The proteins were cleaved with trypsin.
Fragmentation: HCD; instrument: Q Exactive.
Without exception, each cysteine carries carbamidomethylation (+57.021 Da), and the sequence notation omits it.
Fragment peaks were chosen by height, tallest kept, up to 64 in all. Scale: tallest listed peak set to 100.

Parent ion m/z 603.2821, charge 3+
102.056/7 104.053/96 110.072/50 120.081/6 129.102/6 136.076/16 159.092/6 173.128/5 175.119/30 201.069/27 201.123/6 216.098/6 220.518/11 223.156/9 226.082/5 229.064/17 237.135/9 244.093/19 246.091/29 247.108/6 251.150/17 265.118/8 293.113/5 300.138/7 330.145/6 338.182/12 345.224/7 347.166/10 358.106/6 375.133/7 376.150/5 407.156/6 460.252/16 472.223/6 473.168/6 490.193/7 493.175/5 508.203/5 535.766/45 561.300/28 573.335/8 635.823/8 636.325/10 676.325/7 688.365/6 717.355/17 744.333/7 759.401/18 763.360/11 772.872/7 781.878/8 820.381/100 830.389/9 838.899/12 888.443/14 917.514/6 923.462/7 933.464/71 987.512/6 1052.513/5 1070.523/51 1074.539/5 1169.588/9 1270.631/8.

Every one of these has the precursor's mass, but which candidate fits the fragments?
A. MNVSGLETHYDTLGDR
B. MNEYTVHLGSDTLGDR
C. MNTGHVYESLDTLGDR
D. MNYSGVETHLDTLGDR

B
Ion types: b and y; matched: 8 for A, 18 for B, 8 for C and 8 for D.

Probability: 99%
Peaks accounted for:
  102.056 immonium E
  104.053 immonium M
  110.072 immonium H
  136.076 immonium Y
  173.128 int(TV-CO)
  175.119 y1
  201.123 int(TV)
  216.098 int(NE-CO)
  223.156 int(HL-CO)
  226.082 int(NE-H2O)
  229.064 b2-NH3
  237.135 int(VH)
  244.093 int(NE)
  246.091 b2
  247.108 int(YT-H2O)
  251.150 int(HL)
  265.118 int(YT)
  293.113 int(EY)
  338.182 int(TVH)
  347.166 y3
  358.106 b3-NH3
  375.133 b3
  407.156 int(NEY)
  460.252 y4
  508.203 int(NEYT)
  535.766 y10^2
  561.300 y5
  635.823 y12^2
  636.325 y12^2+i
  676.325 y6
  717.355 y13^2
  763.360 y7
  772.872 y14-H2O^2
  781.878 y14^2
  820.381 y8
  830.389 y15-NH3^2
  838.899 y15^2
  933.464 y9
  1052.513 y10-H2O
  1070.523 y10
  1169.588 y11
  1270.631 y12